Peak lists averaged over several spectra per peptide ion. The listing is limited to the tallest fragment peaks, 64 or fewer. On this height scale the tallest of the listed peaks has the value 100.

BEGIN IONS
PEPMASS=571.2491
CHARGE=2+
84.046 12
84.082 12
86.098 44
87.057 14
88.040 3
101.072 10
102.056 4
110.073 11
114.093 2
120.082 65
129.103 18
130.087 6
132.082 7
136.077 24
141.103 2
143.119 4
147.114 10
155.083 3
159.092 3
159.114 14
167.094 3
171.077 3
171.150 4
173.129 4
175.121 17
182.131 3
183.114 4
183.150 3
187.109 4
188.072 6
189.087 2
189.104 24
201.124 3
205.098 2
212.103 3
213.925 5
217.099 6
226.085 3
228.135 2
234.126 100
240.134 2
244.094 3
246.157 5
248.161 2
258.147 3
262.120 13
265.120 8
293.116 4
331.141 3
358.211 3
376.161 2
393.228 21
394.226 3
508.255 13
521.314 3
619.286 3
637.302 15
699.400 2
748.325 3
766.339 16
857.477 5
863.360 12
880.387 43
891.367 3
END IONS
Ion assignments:
m/z 175.12: y1
m/z 246.16: y2
m/z 393.23: y3
m/z 508.26: y4
m/z 637.30: y5
m/z 766.34: y6
m/z 880.39: y7
m/z 262.12: b2
m/z 376.16: b3
m/z 619.29: y5-H2O
m/z 748.33: y6-H2O
m/z 863.36: y7-NH3
m/z 87.06: a1
m/z 234.13: a2
m/z 226.09: internal NE-H2O
m/z 244.09: internal NE
m/z 84.05: immonium E-H2O
m/z 88.04: immonium D
m/z 102.06: immonium E
m/z 120.08: immonium F
m/z 394.23: y3 iso1
Proposed peptide: (cam)-GFNEEDFAR
Confidence: near certain
Runners-up: -
Chemical formula: C49H68N14O18 | Monoisotopic mass: 1140.4836 Da | Matched intensity: 56% | Protein: Arabinose 5-phosphate isomerase GutQ (gutQ, P17115) | Residues: 176-184 | Species: Escherichia coli

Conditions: Organism: Escherichia coli. Ion dissociation was performed by HCD.